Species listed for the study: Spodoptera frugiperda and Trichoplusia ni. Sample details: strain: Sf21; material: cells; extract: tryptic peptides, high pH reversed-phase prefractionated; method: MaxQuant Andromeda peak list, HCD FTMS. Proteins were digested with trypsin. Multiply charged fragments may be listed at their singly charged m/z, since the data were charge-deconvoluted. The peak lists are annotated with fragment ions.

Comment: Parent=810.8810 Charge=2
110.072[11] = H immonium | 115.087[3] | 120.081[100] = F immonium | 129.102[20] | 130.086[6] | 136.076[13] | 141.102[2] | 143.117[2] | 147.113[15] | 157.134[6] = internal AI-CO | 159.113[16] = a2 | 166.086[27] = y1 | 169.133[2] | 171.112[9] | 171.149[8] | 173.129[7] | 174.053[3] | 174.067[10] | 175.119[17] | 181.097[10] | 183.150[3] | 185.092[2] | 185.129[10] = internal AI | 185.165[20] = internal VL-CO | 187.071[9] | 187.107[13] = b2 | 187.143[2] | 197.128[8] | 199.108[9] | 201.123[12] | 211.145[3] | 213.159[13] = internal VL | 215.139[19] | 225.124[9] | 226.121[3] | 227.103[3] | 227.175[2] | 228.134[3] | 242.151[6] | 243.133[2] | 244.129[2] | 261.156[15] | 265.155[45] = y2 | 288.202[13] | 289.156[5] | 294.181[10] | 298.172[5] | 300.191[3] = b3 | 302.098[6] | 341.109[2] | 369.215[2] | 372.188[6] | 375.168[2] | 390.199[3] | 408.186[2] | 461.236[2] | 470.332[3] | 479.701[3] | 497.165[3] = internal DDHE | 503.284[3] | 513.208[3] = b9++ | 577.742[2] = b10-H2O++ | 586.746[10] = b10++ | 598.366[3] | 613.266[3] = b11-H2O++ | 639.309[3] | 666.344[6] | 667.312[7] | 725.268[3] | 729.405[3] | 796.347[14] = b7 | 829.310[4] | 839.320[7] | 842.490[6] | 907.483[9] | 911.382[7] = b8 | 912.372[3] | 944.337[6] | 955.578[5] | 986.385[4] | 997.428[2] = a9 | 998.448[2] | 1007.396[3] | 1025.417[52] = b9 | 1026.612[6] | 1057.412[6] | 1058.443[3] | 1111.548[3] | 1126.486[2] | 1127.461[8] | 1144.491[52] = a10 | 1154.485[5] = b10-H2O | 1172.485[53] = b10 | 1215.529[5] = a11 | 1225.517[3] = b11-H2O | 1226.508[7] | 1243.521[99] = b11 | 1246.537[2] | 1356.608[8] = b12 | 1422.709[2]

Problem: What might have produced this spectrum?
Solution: SVLDDHEDNFAIVF, 99%

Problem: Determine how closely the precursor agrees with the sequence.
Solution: Theory gives m/z 810.8807; the error is then +0.4 ppm.

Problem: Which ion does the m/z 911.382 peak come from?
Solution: The peak at m/z 911.382 is b8: the first 8 residues (SVLDDHED), charge 1+.